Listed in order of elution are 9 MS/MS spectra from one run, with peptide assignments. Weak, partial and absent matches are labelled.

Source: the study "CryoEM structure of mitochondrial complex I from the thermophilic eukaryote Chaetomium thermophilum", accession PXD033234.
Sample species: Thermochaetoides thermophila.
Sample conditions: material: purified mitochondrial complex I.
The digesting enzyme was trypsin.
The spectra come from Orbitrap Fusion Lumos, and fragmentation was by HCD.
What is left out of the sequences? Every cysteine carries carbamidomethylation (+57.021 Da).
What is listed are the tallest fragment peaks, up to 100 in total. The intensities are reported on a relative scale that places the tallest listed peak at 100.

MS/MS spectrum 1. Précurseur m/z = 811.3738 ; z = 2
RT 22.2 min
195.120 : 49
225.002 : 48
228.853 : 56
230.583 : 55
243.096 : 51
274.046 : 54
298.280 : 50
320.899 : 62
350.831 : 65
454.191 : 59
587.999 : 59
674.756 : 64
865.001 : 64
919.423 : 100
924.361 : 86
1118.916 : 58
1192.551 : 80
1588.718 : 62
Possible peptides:
1. ASEAASSVAGDQSASGAR [possible]
Peak assignments: y10 = 919.423, y13 = 1192.551

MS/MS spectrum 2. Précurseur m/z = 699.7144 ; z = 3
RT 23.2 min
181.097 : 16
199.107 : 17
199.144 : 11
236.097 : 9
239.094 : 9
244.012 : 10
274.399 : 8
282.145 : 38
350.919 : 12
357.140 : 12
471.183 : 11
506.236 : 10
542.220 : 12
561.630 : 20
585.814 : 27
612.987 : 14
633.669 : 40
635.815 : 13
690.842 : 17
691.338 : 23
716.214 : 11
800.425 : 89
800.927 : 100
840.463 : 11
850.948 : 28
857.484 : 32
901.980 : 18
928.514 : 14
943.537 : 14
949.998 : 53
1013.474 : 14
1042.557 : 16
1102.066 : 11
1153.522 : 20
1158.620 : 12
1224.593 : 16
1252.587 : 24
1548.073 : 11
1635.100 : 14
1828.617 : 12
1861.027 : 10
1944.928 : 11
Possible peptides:
1. VVPTTPAATTSQPTKEANKR [probable]
Peak assignments: b2 = 199.144, y18^3 = 633.669, y15^2 = 800.425, y15^2+i = 800.927, y16^2 = 850.948, y8 = 943.537, y18^2 = 949.998, y10 = 1158.620

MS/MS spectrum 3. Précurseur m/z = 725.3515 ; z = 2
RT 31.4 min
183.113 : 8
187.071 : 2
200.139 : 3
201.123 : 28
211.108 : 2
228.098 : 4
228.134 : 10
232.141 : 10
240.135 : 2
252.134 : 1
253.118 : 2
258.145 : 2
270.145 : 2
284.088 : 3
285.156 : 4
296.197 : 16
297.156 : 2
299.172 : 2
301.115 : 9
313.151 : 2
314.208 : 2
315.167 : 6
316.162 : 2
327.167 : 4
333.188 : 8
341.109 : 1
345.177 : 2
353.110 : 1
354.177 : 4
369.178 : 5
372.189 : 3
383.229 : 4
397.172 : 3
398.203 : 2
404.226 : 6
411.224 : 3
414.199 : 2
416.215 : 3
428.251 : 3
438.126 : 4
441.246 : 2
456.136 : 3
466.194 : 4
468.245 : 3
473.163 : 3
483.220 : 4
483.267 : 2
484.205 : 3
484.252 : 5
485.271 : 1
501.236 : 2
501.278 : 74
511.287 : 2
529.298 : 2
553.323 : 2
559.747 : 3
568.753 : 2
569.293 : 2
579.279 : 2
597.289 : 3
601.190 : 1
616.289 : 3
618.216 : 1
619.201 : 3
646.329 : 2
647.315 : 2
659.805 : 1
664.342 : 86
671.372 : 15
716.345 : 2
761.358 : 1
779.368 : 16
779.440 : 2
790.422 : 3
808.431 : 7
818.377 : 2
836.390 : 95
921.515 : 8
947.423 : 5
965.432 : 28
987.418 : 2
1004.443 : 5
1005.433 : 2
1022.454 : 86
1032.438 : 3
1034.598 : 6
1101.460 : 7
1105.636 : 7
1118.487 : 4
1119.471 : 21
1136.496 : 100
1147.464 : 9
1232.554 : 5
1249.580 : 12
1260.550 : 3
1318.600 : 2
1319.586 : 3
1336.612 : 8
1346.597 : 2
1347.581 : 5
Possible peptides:
1. LSINGEGDYPATGR [confident]
Peak assignments: b2-H2O = 183.113, int GE = 187.071, int IN-CO = 200.139, b2 = 201.123, int IN = 228.134, y2 = 232.141, int PAT-H2O = 252.134, int PAT = 270.145, int ING = 285.156, b3-H2O = 296.197, int SIN-H2O = 297.156, int NGE = 301.115, b3 = 314.208, int SIN = 315.167, y3-NH3 = 316.162, int PATG = 327.167, y3 = 333.188, int SING = 372.189, y4 = 404.226, b4-NH3 = 411.224, int INGE = 414.199, b4 = 428.251, b5-NH3 = 468.245, y9^2 = 483.220, y5-H2O = 483.267, y5-NH3 = 484.252, b5 = 485.271, y5 = 501.278, y11-H2O^2 = 559.747, y11^2 = 568.753, b6-NH3 = 597.289, y12-H2O^2 = 616.289, y6-H2O = 646.329, y6-NH3 = 647.315, y13-H2O^2 = 659.805, y6 = 664.342, p-H2O^2 = 716.345, y7-H2O = 761.358, y7 = 779.368, y8-H2O = 818.377, y8 = 836.390, y9-H2O = 947.423, y9 = 965.432, y10-H2O = 1004.443, y10-NH3 = 1005.433, y10 = 1022.454, y11-H2O = 1118.487, y11-NH3 = 1119.471, y11 = 1136.496, y12-NH3 = 1232.554, y12 = 1249.580, y13-H2O = 1318.600, y13-NH3 = 1319.586, y13 = 1336.612

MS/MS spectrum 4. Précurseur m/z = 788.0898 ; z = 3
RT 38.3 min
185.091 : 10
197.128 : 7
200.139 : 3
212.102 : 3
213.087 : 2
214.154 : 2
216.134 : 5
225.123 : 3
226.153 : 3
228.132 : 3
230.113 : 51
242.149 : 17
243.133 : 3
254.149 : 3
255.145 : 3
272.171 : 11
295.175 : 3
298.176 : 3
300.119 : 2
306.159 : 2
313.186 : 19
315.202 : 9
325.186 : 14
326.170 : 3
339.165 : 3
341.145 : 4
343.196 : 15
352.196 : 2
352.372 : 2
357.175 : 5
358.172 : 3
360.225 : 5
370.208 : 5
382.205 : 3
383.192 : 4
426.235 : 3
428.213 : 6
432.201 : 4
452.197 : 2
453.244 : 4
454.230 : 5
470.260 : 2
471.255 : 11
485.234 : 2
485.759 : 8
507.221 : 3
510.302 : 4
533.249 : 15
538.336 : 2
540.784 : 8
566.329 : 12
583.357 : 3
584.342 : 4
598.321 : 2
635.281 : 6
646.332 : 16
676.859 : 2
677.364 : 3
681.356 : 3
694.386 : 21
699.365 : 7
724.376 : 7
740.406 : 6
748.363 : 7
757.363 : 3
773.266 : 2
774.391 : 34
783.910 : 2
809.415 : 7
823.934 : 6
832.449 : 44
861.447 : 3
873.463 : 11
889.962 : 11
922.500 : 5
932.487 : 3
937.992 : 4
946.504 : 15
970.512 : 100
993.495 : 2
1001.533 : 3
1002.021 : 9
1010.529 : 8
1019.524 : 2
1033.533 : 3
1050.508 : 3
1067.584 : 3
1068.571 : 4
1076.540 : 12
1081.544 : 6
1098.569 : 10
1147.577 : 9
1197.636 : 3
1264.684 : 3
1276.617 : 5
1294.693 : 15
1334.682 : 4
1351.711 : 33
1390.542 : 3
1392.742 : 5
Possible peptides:
1. TGALQLDPSKGPVQPVQITCPR [confident]
Peak assignments: int PS = 185.091, int PV = 197.128, int VQ-CO = 200.139, b3-H2O = 212.102, int DP = 213.087, int LQ-CO = 214.154, int SK = 216.134, int VQ = 228.132, b3 = 230.113, int LQ = 242.149, int GPV = 254.149, y2-NH3 = 255.145, y2 = 272.171, int DPS = 300.119, int ALQ = 313.186, a4 = 315.202, b4-H2O = 325.186, int LDP = 326.170, b4 = 343.196, int QLD = 357.175, int GALQ = 370.208, int GPVQ = 382.205, int DPSK = 428.213, y3 = 432.201, b5-H2O = 453.244, b5-NH3 = 454.230, int LQLD = 470.260, b5 = 471.255, y8^2 = 485.759, y4 = 533.249, y9-H2O^2 = 540.784, b6-H2O = 566.329, b6 = 584.342, y5 = 646.332, b7-H2O = 681.356, b7 = 699.365, y13^2 = 740.406, y6-NH3 = 757.363, y6 = 774.391, y15-NH3^2 = 823.934, y15^2 = 832.449, y7 = 873.463, y16^2 = 889.962, y17-NH3^2 = 937.992, y17^2 = 946.504, y8 = 970.512, y18-H2O^2 = 1001.533, y18-NH3^2 = 1002.021, y18^2 = 1010.529, b11 = 1068.571, y9-NH3 = 1081.544, y9 = 1098.569, y10 = 1197.636, b13 = 1264.684, y11 = 1294.693, y12-NH3 = 1334.682, y12 = 1351.711, b14 = 1392.742
Probable second peptide in the scan: VSIEAGSALIQACEK (2+, m/z 788.41): y4 = 507.221, y5 = 635.281, y6 = 748.363, y7 = 861.447, y8 = 932.487, y10 = 1076.540, y11 = 1147.577, y12 = 1276.617

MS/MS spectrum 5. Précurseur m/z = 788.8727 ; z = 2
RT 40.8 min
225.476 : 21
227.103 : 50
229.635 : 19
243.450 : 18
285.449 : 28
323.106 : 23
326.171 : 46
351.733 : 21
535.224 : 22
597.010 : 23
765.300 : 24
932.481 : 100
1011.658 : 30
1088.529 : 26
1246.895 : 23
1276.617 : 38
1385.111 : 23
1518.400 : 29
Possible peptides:
1. NWTQDPEAFEALR [possible]
Peak assignments: y8 = 932.481, y11 = 1276.617

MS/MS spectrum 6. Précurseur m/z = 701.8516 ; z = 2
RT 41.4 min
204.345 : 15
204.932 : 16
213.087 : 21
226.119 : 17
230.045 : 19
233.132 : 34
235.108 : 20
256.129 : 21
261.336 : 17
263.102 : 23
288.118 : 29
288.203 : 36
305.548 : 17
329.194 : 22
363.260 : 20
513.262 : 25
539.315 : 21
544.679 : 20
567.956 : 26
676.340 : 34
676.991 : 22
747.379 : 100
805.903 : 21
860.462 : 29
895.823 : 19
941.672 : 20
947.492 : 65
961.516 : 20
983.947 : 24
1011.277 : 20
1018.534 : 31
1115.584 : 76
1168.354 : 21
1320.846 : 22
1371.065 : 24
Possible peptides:
1. TADPASIASWDLR [confident]
Peak assignments: int DP = 213.087, int PAS = 256.129, b3 = 288.118, y2 = 288.203, y5 = 676.340, y6 = 747.379, y7 = 860.462, y8 = 947.492, y9 = 1018.534, y10 = 1115.584

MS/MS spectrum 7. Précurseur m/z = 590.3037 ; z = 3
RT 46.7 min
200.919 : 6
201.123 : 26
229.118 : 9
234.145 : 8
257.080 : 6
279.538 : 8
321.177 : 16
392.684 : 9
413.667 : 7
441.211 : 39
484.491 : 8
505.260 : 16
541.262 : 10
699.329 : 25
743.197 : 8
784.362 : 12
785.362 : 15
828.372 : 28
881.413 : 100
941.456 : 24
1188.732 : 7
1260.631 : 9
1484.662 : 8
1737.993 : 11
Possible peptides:
1. DLQTTIGVLENTYSSK [probable]
Peak assignments: a2 = 201.123, b2 = 229.118, y2 = 234.145, y3 = 321.177, b5-H2O = 541.262, y6 = 699.329, y7 = 828.372, y8 = 941.456

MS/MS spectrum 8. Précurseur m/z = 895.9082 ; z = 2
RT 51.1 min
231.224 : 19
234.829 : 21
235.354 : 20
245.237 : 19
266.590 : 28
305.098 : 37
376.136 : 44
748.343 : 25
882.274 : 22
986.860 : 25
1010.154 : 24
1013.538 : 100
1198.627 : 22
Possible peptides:
1. (ac)-MMAADSEPFPPLATDR [possible]
Peak assignments: b2 = 305.098, b3 = 376.136, y9 = 1013.538

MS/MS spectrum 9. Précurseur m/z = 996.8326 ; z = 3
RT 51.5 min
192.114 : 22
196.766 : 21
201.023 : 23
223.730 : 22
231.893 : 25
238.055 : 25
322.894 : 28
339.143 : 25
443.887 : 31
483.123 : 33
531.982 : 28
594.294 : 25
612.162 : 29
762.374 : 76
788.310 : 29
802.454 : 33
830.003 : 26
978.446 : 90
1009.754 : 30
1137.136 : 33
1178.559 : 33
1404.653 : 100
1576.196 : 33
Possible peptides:
1. AYLTYIVPLSTSFQPESLSEGSGDIASR [possible]
Peak assignments: b5-H2O = 594.294, y8 = 762.374, y10 = 978.446, y12 = 1178.559, y14 = 1404.653